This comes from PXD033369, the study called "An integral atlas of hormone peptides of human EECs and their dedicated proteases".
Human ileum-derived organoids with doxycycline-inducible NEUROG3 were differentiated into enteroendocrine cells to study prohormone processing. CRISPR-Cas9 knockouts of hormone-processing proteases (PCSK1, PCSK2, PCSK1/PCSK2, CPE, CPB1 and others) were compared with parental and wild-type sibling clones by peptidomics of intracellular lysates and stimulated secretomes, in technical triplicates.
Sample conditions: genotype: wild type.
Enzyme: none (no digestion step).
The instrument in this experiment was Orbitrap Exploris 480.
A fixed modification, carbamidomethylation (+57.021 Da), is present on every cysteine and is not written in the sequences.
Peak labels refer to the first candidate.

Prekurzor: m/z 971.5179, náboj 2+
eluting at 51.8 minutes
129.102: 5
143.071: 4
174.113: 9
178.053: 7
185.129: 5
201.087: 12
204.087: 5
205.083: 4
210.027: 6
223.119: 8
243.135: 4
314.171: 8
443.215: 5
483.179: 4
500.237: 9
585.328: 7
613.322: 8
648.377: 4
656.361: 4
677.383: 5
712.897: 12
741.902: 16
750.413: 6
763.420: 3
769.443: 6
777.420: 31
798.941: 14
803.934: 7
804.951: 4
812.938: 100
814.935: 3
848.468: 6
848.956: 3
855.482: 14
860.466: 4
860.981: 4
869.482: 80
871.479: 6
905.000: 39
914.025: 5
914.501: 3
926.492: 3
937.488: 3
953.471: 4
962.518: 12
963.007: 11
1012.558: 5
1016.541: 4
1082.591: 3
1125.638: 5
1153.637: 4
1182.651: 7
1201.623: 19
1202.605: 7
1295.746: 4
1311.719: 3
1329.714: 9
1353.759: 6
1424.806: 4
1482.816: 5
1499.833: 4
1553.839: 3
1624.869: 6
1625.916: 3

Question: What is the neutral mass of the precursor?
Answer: 1941.021 Da, which is the difference m/z − 1.00728 multiplied by 2.

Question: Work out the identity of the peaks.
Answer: 205.083 y2, 1016.541 y10, 1201.623 y12, 1329.714 y13, 1499.833 y15, 750.413 y15²⁺, 814.935 y16²⁺, 871.479 y17²⁺, 201.087 b2, 314.171 b3, 443.215 b4, 500.237 b5, 613.322 b6, 926.492 b9, 1082.591 b10, 1153.637 b11, 1353.759 b13, 677.383 b13²⁺, 741.902 b14²⁺, 1553.839 b15, 777.420 b15²⁺, 1624.869 b16, 812.938 b16²⁺, 869.482 b17²⁺, 905.000 b18²⁺, 656.361 y13-H2O²⁺, 712.897 y14-H2O²⁺, 803.934 b16-H2O²⁺, 585.328 a6, 1125.638 a11, 962.518 prec-H2O²⁺, 963.007 prec-NH3²⁺, 185.129 internal-AI, 243.135 internal-EI

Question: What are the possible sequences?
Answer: AEIEGLKGQRASLEAAIAD
How sure: very high, 99%
Also possible: none found

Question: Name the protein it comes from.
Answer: Keratin, type II cytoskeletal 8 (KRT8, P05787), residues 319 to 337.

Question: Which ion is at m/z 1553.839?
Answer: Identity of m/z 1553.839: b15 - the first 15 residues (AEIEGLKGQRASLEA), charge 1+.